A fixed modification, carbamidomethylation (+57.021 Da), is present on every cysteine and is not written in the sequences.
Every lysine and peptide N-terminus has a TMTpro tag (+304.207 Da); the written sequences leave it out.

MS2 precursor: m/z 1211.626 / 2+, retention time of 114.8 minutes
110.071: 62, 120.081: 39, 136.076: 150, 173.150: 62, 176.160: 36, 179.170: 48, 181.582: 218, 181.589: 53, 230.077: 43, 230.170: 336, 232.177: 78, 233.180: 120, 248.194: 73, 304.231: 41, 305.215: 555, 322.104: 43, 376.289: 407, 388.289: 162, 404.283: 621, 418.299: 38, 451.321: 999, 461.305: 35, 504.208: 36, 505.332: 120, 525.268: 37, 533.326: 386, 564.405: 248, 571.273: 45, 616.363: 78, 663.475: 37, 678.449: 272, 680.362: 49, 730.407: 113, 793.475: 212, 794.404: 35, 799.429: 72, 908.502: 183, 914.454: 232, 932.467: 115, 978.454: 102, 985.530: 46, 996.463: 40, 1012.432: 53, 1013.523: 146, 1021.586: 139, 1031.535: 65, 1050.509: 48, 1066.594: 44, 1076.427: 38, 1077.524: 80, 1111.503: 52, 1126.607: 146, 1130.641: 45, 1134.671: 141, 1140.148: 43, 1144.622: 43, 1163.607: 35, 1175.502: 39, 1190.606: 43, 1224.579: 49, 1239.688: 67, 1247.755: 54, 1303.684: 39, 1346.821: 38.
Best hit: VEM[Oxidation]NS[Phospho]DVILLDDNIK
Conf.: 99%
Mods: oxidation on M3 and phosphorylation on S5 | Molecular formula: C89[13C]14H175N20[15N]4O37PS | Calculated mass: 2421.2359 Da | Intensity explained: 64% | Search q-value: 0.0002 | Source protein: Putative histone-lysine N-methyltransferase 1 (SET1, C6KTD2) | Location: 2925-2939 | Measured neutral mass: 2421.237 Da | Residues the ladder does not order: S5-D6
Peak annotations: 230.077 int DN | 305.215 cleaved tag | 376.289 a1 | 404.283 b1 | 451.321 y1 | 505.332 a2 | 533.326 b2 | 564.405 y2 | 616.363 b3-CH4SO | 678.449 y3 | 680.362 b3 | 730.407 b4-CH4SO | 793.475 y4 | 794.404 b4 | 908.502 y5 | 978.454 b6-H3PO4 | 1012.432 b6-CH4SO | 1021.586 y6 | 1076.427 b6 | 1077.524 b7-H3PO4 | 1111.503 b7-CH4SO | 1134.671 y7 | 1175.502 b7 | 1190.606 b8-H3PO4 | 1224.579 b8-CH4SO | 1247.755 y8 | 1303.684 b9-H3PO4 | 1346.821 y9

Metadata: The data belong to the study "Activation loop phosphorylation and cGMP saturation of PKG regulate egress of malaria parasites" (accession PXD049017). In terms of species, the sample is from Plasmodium falciparum 3D7. Sample conditions: strain: 3D7; material: schizonts; treatment: compound 2 for 2 h then washout for 15 min; extract: phosphopeptides (SMOAC TiO2 and Fe-NTA), high pH reversed-phase fraction; tmt mix: PKG-GFP control, pkg T695A and pkg T695E lines (rapamycin treated), 3 biological x 2 technical replicates; fraction: 4. Protein digestion was performed with trypsin. Spectra from Orbitrap Eclipse, fragmentation method HCD.